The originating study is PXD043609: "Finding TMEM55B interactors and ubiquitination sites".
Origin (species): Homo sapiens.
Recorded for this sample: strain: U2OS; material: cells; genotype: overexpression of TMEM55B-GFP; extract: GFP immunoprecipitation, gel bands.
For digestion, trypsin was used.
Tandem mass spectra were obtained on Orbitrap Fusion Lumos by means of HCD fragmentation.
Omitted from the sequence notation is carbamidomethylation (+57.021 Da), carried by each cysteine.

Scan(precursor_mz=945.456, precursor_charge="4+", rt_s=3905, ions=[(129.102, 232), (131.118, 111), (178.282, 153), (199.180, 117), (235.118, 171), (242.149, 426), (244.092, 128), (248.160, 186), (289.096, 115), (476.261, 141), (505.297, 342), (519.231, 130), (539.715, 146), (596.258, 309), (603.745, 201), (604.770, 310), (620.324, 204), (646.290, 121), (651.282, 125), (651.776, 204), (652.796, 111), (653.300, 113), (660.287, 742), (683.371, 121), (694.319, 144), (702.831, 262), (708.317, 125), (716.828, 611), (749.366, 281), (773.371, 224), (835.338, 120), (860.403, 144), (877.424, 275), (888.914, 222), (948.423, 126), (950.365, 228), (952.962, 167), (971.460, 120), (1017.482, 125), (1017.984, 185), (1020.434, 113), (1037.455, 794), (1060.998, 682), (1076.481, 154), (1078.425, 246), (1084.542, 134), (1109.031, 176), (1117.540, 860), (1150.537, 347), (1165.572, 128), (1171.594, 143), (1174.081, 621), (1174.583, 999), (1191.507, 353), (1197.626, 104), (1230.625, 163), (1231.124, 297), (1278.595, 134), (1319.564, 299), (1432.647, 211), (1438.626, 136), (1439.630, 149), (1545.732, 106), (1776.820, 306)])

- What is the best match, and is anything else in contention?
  {"LQPHPMDEQDQLLLSEKPQLCQLCQEDGSLTK": "99%"}

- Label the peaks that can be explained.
  - y1-H2O, 129.102
- internal-PH, 235.118
- b2, 242.149
- internal-QD, 244.092
- y2, 248.160
- internal-CQ, 289.096
- b4, 476.261
- y5, 505.297
- y9(2+), 519.231
- b10(2+), 596.258
- y6, 620.324
- b11-H2O(2+), 651.282
- b11-NH3(2+), 651.776
- b11(2+), 660.287
- b12-NH3(2+), 708.317
- b12(2+), 716.828
- y7, 749.366
- b13(2+), 773.371
- y8-NH3, 860.403
- y8, 877.424
- y15(2+), 888.914
- b8, 948.423
- y16(2+), 952.962
- y17(2+), 1017.482
- y17(2+) 13C, 1017.984
- y9-NH3, 1020.434
- y9, 1037.455
- y18(2+), 1060.998
- b9, 1076.481
- y19-NH3(2+), 1109.031
- y19(2+), 1117.540
- y10, 1150.537
- y20-NH3(2+), 1165.572
- y20(2+), 1174.081
- y20(2+) 13C, 1174.583
- b10, 1191.507
- y21(2+), 1230.625
- y21(2+) 13C, 1231.124
- y11, 1278.595
- b11, 1319.564
- b12, 1432.647
- y12, 1438.626
- y12 13C, 1439.630
- b13, 1545.732
- y15, 1776.820